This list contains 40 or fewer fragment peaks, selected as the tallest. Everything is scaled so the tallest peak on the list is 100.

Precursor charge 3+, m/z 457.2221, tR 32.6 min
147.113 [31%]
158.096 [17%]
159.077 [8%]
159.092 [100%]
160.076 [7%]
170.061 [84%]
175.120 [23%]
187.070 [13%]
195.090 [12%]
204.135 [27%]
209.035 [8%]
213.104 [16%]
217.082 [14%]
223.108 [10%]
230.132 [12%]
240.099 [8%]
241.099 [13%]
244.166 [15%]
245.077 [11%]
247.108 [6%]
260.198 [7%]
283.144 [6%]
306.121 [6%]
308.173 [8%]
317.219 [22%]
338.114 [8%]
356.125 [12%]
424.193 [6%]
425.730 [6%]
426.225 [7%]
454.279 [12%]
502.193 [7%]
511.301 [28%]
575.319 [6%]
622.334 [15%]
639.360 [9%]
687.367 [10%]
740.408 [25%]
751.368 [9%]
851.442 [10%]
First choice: WADEQTQGH[Carbamidomethyl]IK
Certainty: 0.55
Also possible: WADEQTQGHIK[Carbamidomethyl], probability 0.15; something unlisted, probability 0.30
Neutral mass: 1368.644 Da
What each peak is for the leading candidate:
  147.113 y1
  159.077 int(AD-28)
  159.092 imm(W)
  187.070 int(AD)
  217.082 int(DE-28)
  230.132 a2
  245.077 int(DE)
  260.198 y2
  308.173 int(H[Carbamidomethyl]I)
  425.730 y7-18^2+
  426.225 y7-17^2+
  454.279 y3
  502.193 b4
  511.301 y4
  622.334 y5-17
  639.360 y5
  740.408 y6
  851.442 y7-17

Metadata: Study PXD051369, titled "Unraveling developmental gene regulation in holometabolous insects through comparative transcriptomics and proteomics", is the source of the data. The sample was taken from Bombyx mori. Experimental condition: material: whole animal; time: pupa, day 3 post-pupation; stage: pupa. The protease used was trypsin. Instrument: Orbitrap Exploris 480; fragmentation: HCD.